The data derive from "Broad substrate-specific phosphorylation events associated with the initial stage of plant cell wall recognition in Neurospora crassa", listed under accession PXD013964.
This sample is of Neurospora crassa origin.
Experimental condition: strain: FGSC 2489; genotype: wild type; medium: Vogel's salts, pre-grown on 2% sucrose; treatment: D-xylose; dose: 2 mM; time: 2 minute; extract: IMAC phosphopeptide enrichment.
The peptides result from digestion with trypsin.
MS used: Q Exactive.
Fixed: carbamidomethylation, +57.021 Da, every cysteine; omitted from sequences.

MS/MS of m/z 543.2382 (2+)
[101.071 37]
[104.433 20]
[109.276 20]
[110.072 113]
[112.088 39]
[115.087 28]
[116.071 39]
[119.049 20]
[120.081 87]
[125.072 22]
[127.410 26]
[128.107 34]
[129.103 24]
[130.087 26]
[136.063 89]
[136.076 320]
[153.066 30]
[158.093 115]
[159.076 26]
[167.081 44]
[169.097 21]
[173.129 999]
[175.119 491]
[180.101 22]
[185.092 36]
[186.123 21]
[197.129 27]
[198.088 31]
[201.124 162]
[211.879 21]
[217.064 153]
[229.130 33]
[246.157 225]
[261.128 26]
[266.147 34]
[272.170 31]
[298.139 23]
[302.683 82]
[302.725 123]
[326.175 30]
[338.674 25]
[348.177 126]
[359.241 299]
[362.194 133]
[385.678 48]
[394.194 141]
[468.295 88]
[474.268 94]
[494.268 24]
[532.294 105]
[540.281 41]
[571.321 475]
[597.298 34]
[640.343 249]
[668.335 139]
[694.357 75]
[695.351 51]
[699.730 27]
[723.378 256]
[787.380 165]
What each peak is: 175.119 = y1, 246.157 = y2, 359.241 = y3, 474.268 = y4, 571.321 = y5, 201.124 = b2, 158.093 = y1-NH3, 229.130 = y2-NH3, 640.343 = y6-H3PO4, 787.380 = y7-H3PO4, 394.194 = y7-H3PO4++, 173.129 = a2, 261.128 = int. LM(+15.99), 112.088 = imm R-NH3
Leading candidate: SLM(+15.99)S(+79.97)PDIAR
Probability: 0.99
PTMs: oxidation on M3 and phosphorylation on S4 | Molecular formula: C41H73N12O18PS | Intensity explained: 55% | Bond coverage: 6 of 8 | From protein: Mitochondrial ribosomal protein subunit S4 (NCU10311, A7UXE7) | Observed mass: 1084.462 Da